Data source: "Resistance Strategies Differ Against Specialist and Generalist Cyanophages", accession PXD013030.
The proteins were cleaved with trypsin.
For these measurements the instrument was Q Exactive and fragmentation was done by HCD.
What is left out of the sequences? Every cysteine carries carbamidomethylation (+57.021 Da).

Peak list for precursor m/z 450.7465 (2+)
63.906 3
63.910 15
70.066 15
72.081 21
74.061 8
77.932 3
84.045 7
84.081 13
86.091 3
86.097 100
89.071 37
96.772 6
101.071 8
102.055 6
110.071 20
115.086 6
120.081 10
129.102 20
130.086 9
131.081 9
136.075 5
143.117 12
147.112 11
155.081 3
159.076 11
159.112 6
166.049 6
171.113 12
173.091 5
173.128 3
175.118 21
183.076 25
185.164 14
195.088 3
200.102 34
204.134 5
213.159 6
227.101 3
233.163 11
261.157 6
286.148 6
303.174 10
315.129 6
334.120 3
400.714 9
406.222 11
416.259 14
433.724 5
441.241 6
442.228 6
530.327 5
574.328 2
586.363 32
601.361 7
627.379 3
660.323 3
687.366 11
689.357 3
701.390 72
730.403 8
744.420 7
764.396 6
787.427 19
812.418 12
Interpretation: AQDGLIQR 98%
PTMs: none; Calculated mass: 899.4825 Da; Precursor mass error: -4.5 ppm; Bonds covered: 5 of 7; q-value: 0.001; Observed mass: 899.478 Da
Annotation:
63.906 3 ?
63.910 15 ?
70.066 15 ?
72.081 21 ?
74.061 8 ?
77.932 3 ?
84.045 7 imm. Q-17
84.081 13 ?
86.091 3 ?
86.097 100 imm. L/I
89.071 37 ?
96.772 6 ?
101.071 8 imm. Q
102.055 6 ?
110.071 20 ?
115.086 6 ?
120.081 10 ?
129.102 20 ?
130.086 9 ?
131.081 9 ?
136.075 5 ?
143.117 12 internal GL-28
147.112 11 ?
155.081 3 ?
159.076 11 ?
159.112 6 ?
166.049 6 ?
171.113 12 internal GL
173.091 5 ?
173.128 3 ?
175.118 21 y1
183.076 25 b2-17
185.164 14 ?
195.088 3 ?
200.102 34 b2
204.134 5 ?
213.159 6 ?
227.101 3 ?
233.163 11 ?
261.157 6 ?
286.148 6 y2-17
303.174 10 y2
315.129 6 b3
334.120 3 ?
400.714 9 ?
406.222 11 y7-18^2+
416.259 14 y3
433.724 5 ?
441.241 6 ?
442.228 6 precursor-17^2+
530.327 5 ?
574.328 2 ?
586.363 32 y5
601.361 7 ?
627.379 3 ?
660.323 3 ?
687.366 11 ?
689.357 3 ?
701.390 72 y6
730.403 8 ?
744.420 7 ?
764.396 6 ?
787.427 19 ?
812.418 12 y7-17